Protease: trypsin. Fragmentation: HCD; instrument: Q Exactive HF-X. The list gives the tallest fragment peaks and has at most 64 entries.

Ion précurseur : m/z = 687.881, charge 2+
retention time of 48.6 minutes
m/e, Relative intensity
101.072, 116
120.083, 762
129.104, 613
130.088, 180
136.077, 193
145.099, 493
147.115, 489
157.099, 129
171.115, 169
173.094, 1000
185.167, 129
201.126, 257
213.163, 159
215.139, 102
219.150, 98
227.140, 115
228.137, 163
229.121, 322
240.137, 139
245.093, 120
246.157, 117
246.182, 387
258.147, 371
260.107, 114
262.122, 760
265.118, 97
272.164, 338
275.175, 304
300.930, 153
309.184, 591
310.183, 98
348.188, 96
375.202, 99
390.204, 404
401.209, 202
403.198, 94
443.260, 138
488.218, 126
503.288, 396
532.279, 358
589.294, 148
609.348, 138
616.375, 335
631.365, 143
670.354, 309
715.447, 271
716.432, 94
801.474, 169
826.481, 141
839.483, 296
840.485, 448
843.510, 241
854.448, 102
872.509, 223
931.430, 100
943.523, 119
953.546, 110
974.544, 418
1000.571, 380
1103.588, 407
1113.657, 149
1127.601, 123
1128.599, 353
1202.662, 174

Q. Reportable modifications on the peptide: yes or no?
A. No, there is none to report.

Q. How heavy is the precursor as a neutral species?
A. 1373.747 Da, i.e. (m/z − 1.00728) × 2.

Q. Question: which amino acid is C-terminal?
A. The residue is lysine (K).

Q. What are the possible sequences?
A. TAVEMQVIIDQK, high

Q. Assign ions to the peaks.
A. 101.072 imm. Q, 129.104 y(1)-H2O, 130.088 y(1)-NH3, 145.099 a(2), 147.115 y(1), 173.094 b(2), 258.147 y(2)-NH3, 272.164 b(3), 275.175 y(2), 390.204 y(3), 401.209 b(4), 503.288 y(4), 616.375 y(5), 715.447 y(6), 826.481 y(7)-NH3, 843.510 y(7), 854.448 b(8)-H2O, 974.544 y(8), 1103.588 y(9), 1202.662 y(10)
Probable co-eluting peptide: FNLGAAAVHYAIK, 2+, precursor 687.89. Ions: 262.122 b(2), 631.365 y(5), 801.474 y(7), 872.509 y(8), 1000.571 y(10), 1113.657 y(11)